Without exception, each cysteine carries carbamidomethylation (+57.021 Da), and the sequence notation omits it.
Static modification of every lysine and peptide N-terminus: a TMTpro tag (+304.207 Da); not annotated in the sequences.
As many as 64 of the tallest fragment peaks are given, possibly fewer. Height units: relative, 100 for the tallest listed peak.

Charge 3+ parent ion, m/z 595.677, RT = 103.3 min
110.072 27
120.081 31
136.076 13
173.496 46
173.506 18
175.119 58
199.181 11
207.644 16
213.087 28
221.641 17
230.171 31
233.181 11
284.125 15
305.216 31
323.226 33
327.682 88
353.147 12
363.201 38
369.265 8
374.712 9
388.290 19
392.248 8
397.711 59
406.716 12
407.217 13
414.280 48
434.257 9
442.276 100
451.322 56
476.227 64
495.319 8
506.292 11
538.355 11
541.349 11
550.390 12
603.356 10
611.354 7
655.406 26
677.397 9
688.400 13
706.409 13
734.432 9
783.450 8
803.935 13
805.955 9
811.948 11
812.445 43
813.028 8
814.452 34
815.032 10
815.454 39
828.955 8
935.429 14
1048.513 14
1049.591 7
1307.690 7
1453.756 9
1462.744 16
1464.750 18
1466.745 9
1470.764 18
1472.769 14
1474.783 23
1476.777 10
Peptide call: KLGSSLDWDR (90%)
Modified residues: only the fixed ones
Formula: C67[13C]14H131N17[15N]4O23
Calculated monoisotopic mass: 1784.0078 Da
Intensity explained: 17%
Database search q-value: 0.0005
Source protein: Valine--tRNA ligase (Vars1, Q9Z1Q9)
Precursor neutral mass: 1784.009 Da
Labelled peaks:
y3 476.227
y1 175.119
tag ion 305.216
b7^2+ 655.406
y9 1048.513
y8 935.429
b5^2+ 541.349
b9^2+ 805.955
b1^2+ 369.265

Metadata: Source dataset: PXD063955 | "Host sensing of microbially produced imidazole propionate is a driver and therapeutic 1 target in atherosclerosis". Sample from Mus musculus. The digest was prepared with trypsin. Peptides were fragmented with HCD and the spectra were recorded on Orbitrap Fusion.